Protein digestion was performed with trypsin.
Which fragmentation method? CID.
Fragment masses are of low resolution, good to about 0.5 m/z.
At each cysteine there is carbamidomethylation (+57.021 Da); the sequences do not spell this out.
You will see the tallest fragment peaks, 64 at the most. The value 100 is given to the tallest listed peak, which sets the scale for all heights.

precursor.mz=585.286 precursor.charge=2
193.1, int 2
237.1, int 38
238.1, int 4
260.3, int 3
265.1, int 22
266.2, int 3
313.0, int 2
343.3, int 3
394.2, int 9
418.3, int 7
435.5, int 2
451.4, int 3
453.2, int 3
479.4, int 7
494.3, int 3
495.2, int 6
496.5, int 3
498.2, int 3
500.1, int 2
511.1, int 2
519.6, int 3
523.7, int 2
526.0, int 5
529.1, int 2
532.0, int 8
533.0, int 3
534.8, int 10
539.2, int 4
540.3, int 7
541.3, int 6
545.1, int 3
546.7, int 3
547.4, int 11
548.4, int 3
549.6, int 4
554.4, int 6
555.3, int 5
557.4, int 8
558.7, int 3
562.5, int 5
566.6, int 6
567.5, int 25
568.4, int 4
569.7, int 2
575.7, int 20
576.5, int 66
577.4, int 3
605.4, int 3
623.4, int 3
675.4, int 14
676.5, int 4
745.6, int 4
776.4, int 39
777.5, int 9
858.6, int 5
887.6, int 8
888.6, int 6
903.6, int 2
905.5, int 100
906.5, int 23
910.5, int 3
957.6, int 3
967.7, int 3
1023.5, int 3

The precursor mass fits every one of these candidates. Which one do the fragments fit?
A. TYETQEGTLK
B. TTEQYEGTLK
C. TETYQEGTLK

Answer: A, TYETQEGTLK.

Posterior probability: 99%
Assigned peaks: 237.1 -> a2, 260.3 -> y2, 265.1 -> b2, 343.3 -> y3-H2O, 394.2 -> b3, 418.3 -> y4, 495.2 -> b4, 534.8 -> y9++, 547.4 -> y5, 548.4 -> y5 isotope, 576.5 -> prec-H2O++, 623.4 -> b5, 675.4 -> y6, 676.5 -> y6 isotope, 776.4 -> y7, 777.5 -> y7 isotope, 905.5 -> y8, 906.5 -> y8 isotope, 910.5 -> b8, 1023.5 -> b9